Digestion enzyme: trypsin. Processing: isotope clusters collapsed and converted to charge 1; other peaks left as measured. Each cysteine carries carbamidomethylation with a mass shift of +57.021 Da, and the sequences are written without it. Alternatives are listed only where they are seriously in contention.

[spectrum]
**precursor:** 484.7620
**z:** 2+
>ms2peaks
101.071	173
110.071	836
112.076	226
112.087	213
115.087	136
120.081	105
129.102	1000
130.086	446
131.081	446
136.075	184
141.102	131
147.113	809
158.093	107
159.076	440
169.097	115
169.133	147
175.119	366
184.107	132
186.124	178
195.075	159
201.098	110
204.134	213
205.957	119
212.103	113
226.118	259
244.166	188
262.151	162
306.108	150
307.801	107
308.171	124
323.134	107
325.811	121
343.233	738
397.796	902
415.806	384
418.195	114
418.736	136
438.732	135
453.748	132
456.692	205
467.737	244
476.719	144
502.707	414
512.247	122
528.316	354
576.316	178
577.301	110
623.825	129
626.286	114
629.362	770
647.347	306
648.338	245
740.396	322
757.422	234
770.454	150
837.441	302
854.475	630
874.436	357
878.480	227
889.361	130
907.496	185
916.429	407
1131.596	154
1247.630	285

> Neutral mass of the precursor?
Multiplying (m/z − 1.00728) by 2 gives a neutral mass of 967.509 Da.

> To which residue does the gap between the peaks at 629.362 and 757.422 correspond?
Difference 128.060, in line with glutamine (Q) (residue mass 128.059).

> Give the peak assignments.
147.11 [y1], 343.23 [y3], 528.32 [y5], 629.36 [y6], 757.42 [y7], 854.48 [y8], 212.10 [b2], 626.29 [b6], 129.10 [y1-H2O], 130.09 [y1-NH3], 740.40 [y7-NH3], 837.44 [y8-NH3], 418.74 [y8-H2O²⁺], 195.08 [b2-NH3], 323.13 [b3-NH3], 184.11 [a2], 512.25 [int(PQTGQ)], 101.07 [imm Q]

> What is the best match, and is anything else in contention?
NPQTGQPVK
Match confidence: firm
Other possibilities: nothing close

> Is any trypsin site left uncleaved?
Zero.

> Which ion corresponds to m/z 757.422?
m/z 757.422 is identified as y7, representing the last 7 residues (QTGQPVK), charge 1+.

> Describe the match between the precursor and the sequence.
m/z calculated: 484.7616. Resulting error: +0.8 ppm.